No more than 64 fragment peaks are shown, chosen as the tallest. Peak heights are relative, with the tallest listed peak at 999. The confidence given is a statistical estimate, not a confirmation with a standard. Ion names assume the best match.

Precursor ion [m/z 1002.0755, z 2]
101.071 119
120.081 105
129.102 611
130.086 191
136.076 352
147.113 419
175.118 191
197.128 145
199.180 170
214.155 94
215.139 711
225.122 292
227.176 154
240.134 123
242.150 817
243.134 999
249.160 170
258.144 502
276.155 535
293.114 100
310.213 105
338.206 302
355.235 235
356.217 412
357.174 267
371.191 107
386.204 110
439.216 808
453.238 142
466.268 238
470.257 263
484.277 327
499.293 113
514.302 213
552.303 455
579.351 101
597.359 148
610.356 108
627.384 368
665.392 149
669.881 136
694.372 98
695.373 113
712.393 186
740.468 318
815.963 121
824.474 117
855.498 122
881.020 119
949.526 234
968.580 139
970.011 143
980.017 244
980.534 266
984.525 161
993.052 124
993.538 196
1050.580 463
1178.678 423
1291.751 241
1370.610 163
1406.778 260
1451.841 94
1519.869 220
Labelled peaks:
- 101.071: imm(Q)
- 129.102: y1-H2O
- 130.086: y1-NH3
- 136.076: imm(Y)
- 147.113: y1
- 199.180: LL-CO internal
- 214.155: LQ-CO internal
- 215.139: a2
- 225.122: b2-H2O
- 227.176: LL internal
- 242.150: LQ internal
- 243.134: b2
- 258.144: y2-H2O
- 276.155: y2
- 293.114: YE internal
- 338.206: b3-H2O
- 355.235: LLQ internal
- 356.217: b3
- 357.174: QLD internal
- 386.204: TGNL internal
- 439.216: y3
- 466.268: b4-H2O
- 470.257: LQLD internal
- 484.277: b4
- 552.303: y4
- 579.351: b5-H2O
- 597.359: b5
- 665.392: y5
- 669.881: b12(2+)
- 694.372: b6-H2O
- 695.373: b6-NH3
- 712.393: b6
- 815.963: y14-NH3(2+)
- 824.474: y14(2+)
- 855.498: b15-H2O(2+)
- 881.020: y15(2+)
- 949.526: y8
- 993.052: precursor-H2O(2+)
- 1050.580: y9
- 1178.678: y10
- 1291.751: y11
- 1406.778: y12
- 1451.841: b13
- 1519.869: y13
Best match: ELLQLDIKTGNLLLYEK
Confidence: 99%
Mods: none; Formula: C92H155N21O28; Error: +0.7 ppm; Backbone bonds with an ion: 13 of 16

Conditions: The sample: run type: standard. Fragmentation: HCD. These are synthetic peptides, not a digest.